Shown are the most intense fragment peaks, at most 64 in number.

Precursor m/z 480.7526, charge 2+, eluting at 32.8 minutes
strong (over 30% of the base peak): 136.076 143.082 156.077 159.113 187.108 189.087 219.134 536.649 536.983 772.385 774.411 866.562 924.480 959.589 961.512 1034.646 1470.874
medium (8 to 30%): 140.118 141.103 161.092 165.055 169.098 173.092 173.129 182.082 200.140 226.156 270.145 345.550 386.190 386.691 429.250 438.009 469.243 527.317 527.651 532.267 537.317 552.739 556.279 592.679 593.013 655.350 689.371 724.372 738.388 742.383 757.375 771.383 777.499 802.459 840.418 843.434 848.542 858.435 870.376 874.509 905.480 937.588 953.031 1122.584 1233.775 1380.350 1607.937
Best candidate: SVKNPESTV (99%)
Modifications: none
Calculated mass: 959.4924 Da
Share of listed intensity explained: 27%
Cleavages seen: 5 of 8
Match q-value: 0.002
Source protein: Mediator of DNA damage checkpoint protein 1 (MDC1, Q14676)
Organism: Homo sapiens
Matched peaks:
- 219.134: y2
- 532.267: y5
- 774.411: y7
- 187.108: b2
- 429.250: b4
- 655.350: b6
- 742.383: b7
- 843.434: b8
- 757.375: y7-NH3
- 169.098: b2-H2O
- 724.372: b7-H2O
- 159.113: a2
- 469.243: internal KNPE

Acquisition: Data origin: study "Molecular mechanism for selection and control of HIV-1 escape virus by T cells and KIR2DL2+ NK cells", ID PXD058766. Species in the dataset: Homo sapiens and Human immunodeficiency virus 1. Experimental condition: strain: CD4.221-C*12:02; material: B lymphoblastoid cells; treatment: HIV-1 NL4-3 PolV472A infection; genotype: virus Pol V472A mutant; time: 3 days post infection; extract: HLA class I peptides (W6/32 immunoprecipitation); fraction: even fraction pool. The peptides were not produced by a protease digestion step. Which instrument? Q Exactive HF.